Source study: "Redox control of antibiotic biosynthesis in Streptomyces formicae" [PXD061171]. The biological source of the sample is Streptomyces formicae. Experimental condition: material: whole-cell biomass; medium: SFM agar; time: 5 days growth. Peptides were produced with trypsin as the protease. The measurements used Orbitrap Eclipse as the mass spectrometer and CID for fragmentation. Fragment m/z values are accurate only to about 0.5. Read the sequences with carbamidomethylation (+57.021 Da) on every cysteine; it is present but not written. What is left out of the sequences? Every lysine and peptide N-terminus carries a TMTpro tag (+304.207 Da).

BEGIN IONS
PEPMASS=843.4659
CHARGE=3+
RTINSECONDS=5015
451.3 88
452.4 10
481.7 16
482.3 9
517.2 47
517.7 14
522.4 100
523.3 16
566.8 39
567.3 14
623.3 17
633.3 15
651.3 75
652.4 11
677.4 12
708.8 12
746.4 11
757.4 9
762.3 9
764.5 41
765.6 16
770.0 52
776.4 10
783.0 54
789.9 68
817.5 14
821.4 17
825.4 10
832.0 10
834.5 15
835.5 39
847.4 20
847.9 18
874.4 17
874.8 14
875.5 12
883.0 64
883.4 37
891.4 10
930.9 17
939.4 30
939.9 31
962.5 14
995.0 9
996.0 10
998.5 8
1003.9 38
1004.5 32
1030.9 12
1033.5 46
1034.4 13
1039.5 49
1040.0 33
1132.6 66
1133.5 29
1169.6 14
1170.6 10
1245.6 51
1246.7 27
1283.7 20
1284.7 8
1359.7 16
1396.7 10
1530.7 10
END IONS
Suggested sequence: SLGDVDAAVINGNYALEAK, probability 0.99
Formula: C99[13C]14H184N24[15N]4O36
Intensity explained: 65%
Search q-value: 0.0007
Source protein: Lipoprotein (KY5_1344c, A0A291Q426)
Residues: 197-215
Organism: Streptomyces formicae
Measured neutral mass: 2527.376 Da
Assignments:
y1	451.3
y1 isotope	452.4
y2	522.4
y2 isotope	523.3
b9++	566.8
b10++	623.3
y9-H2O++ or y3-H2O	633.3
y3	651.3
y3 isotope	652.4
b4	677.4
b12++	708.8
y4	764.5
y4 isotope	765.6
b5	776.4
y5-H2O	817.5
y5	835.5
b14++	847.4
b15++	883.0
b6	891.4
b16++	939.9
b7	962.5
b17-H2O++	995.0
y6	998.5
b17++	1003.9
b8	1033.5
b8 isotope	1034.4
b18++	1039.5
b9	1132.6
b9 isotope	1133.5
y8	1169.6
y8 isotope	1170.6
b10	1245.6
b10 isotope	1246.7
y9	1283.7
y9 isotope	1284.7
b11	1359.7
y10	1396.7
b13	1530.7